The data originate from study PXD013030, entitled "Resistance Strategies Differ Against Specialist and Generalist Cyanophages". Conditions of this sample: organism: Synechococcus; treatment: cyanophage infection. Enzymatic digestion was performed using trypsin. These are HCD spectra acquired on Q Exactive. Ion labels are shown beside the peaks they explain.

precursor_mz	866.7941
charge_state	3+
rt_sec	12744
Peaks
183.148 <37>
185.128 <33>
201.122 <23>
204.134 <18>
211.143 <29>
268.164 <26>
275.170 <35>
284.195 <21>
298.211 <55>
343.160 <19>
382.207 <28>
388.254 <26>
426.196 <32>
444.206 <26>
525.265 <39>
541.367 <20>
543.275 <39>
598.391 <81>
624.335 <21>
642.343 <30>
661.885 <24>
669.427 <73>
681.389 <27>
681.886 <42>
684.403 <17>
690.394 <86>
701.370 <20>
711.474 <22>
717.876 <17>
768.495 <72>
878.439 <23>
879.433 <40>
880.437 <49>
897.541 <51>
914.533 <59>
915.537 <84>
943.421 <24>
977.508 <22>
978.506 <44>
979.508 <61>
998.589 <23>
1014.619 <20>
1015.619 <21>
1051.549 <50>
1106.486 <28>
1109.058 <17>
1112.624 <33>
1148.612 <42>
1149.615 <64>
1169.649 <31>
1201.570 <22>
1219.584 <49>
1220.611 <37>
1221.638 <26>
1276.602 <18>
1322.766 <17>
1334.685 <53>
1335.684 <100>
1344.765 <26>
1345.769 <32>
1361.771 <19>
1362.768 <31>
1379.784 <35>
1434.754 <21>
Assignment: none found